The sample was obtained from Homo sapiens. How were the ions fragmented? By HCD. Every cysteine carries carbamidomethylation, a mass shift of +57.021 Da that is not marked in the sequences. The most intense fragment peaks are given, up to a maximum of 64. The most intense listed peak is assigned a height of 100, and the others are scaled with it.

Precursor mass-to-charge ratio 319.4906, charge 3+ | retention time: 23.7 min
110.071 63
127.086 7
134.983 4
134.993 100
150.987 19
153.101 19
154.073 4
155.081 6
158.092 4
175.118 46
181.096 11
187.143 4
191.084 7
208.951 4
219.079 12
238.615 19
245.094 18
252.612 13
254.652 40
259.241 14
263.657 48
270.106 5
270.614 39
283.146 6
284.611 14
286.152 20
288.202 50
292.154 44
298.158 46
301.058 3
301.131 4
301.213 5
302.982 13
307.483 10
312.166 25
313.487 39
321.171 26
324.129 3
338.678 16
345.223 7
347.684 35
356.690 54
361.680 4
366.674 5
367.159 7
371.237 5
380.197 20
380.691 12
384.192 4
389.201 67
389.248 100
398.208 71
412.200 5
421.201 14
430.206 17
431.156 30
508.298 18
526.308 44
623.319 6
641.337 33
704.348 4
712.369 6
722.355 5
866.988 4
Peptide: PM(+15.99)ADHTLR
Estimated confidence: 99%
Molecular formula: C39H65N13O13S
Calculated monoisotopic mass: 955.4546 Da
Precursor error: -4.8 ppm
Intensity explained: 63%
Cleavages seen: 7 of 7
From protein: tRNA (guanine-N(7)-)-methyltransferase (METTL1, Q9UBP6)
Position in protein: 29-36
Measured neutral mass: 955.450 Da
Order taken from the database: none
Annotation: 110.071 -> immonium H, 158.092 -> y1-17, 175.118 -> y1, 181.096 -> b2-64, 191.084 -> int M(+15.99)A-28, 219.079 -> int M(+15.99)A, 245.094 -> b2, 254.652 -> y4-18^2, 263.657 -> y4^2, 284.611 -> b5^2, 288.202 -> y2, 298.158 -> prec-64^3, 312.166 -> y5-18^2, 313.487 -> prec-18^3, 321.171 -> y5^2, 324.129 -> int ADH, 347.684 -> y6-18^2, 356.690 -> y6^2, 367.159 -> b4-64, 371.237 -> y3-18, 389.248 -> y3, 398.208 -> y7-64^2, 421.201 -> y7-18^2, 430.206 -> y7^2, 431.156 -> b4, 508.298 -> y4-18, 526.308 -> y4, 623.319 -> y5-18, 641.337 -> y5, 712.369 -> y6